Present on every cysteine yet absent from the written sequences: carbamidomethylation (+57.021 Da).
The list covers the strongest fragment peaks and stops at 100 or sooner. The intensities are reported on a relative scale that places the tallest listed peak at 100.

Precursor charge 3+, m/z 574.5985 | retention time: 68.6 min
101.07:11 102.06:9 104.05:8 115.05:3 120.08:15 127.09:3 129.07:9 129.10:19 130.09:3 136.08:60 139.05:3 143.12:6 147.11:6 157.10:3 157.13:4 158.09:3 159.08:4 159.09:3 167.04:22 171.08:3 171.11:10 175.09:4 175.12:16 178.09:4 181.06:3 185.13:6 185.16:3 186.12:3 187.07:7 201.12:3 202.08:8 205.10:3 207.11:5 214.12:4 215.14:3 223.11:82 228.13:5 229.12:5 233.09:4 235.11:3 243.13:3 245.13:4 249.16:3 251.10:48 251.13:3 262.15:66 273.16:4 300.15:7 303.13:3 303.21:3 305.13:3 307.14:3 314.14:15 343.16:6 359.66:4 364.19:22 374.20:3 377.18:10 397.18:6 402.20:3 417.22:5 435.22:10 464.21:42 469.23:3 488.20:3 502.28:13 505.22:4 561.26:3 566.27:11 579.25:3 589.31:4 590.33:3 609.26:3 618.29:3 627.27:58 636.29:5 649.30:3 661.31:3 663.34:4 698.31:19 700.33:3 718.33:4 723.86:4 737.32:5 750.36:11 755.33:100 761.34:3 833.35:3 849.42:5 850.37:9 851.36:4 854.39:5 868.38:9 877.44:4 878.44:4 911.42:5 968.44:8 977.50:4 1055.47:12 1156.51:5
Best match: SYLAMTSGGVGAYSDSR - 0.99
Modifications: none | Molecular formula: C72H112N20O27S | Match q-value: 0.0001
Fragment ions: 755.33 = y7, 223.11 = a2, 262.15 = y2, 136.08 = Y immonium, 627.27 = y5, 251.10 = b2, 464.21 = y4, 364.19 = b3, 698.31 = y6, 129.10 = int(GV-28), 175.12 = y1, 314.14 = y5^2+, 1055.47 = y11, 101.07 = int(GA-28), 435.22 = b4, 377.18 = y3, 129.07 = int(GA), 850.37 = b9-18, 868.38 = b9, 968.44 = y10, 104.05 = M immonium, 202.08 = int(SGG), 185.13 = int(LA), 854.39 = y8, 911.42 = y9, 228.13 = int(VGA), 1156.51 = y12, 417.22 = b4-18, 207.11 = int(AY-28), 737.32 = y7-18, 157.13 = int(LA-28), 233.09 = b2-18, 245.13 = y2-17, 214.12 = int(GGV), 158.09 = y1-17, 235.11 = int(AY), 303.13 = int(TSGG), 115.05 = int(GG), 157.10 = int(GV), 609.26 = y5-18, 305.13 = y5-18^2+, 649.30 = b6-18

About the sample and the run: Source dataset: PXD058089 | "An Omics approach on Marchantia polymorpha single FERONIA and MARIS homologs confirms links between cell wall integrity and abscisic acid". Source species: Marchantia polymorpha. The protease here was trypsin. Peptides were fragmented with HCD and the spectra were recorded on Q Exactive Plus.